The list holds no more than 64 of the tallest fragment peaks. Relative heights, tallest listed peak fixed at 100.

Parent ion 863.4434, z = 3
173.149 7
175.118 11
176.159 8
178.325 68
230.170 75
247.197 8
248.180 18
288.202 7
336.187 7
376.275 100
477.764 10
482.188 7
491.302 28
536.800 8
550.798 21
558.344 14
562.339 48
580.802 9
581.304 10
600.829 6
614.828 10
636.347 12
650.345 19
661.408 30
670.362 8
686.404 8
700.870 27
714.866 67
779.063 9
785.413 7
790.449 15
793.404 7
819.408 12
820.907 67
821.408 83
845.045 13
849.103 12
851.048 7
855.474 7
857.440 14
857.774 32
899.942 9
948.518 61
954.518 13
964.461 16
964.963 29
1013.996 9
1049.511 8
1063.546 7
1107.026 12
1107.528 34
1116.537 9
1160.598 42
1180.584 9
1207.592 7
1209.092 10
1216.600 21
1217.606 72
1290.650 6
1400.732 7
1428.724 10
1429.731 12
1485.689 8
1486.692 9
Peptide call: [TMT6plex]-QK[Lactyl]QREEQAEPDGTEVADK[TMT6plex] (70%) or something else (30%)
Ions assigned:
173.149 7 n/a
175.118 11 n/a
176.159 8 n/a
178.325 68 n/a
230.170 75 tag ion
247.197 8 n/a
248.180 18 n/a
288.202 7 n/a
336.187 7 n/a
376.275 100 y(1)
477.764 10 b(5)-NH3++
482.188 7 n/a
491.302 28 y(2)
536.800 8 n/a
550.798 21 b(6)++
558.344 14 b(2)
562.339 48 y(3)
580.802 9 y(9)++
581.304 10 y(9)++ M+1
600.829 6 n/a
614.828 10 b(7)++
636.347 12 n/a
650.345 19 b(8)++
661.408 30 y(4)
670.362 8 n/a
686.404 8 b(3)
700.870 27 n/a
714.866 67 b(9)++
779.063 9 n/a
785.413 7 n/a
790.449 15 y(5)
793.404 7 n/a
819.408 12 n/a
820.907 67 b(11)++
821.408 83 b(11)++ M+1
845.045 13 n/a
849.103 12 n/a
851.048 7 n/a
855.474 7 n/a
857.440 14 prec-H2O+++
857.774 32 prec-NH3+++
899.942 9 b(13)++
948.518 61 y(7)
954.518 13 b(5)-NH3
964.461 16 b(14)++
964.963 29 b(14)++ M+1
1013.996 9 b(15)++
1049.511 8 b(16)++
1063.546 7 y(8)
1107.026 12 b(17)++
1107.528 34 y(17)-NH3++
1116.537 9 n/a
1160.598 42 y(9)
1180.584 9 n/a
1207.592 7 n/a
1209.092 10 n/a
1216.600 21 n/a
1217.606 72 n/a
1290.650 6 n/a
1400.732 7 a(9)
1428.724 10 b(9)
1429.731 12 b(9) M+1
1485.689 8 n/a
1486.692 9 n/a

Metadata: organism=Mus musculus. The sample: strain: C57BL/6J; material: quadriceps muscle; extract: TiO2 phosphopeptide enrichment (acetyl-lysine flow-through); sex: male; mixed groups: young, aged, aged + Corylin, pooled reference. For digestion, trypsin was used. Analysis was carried out on Orbitrap Fusion Lumos.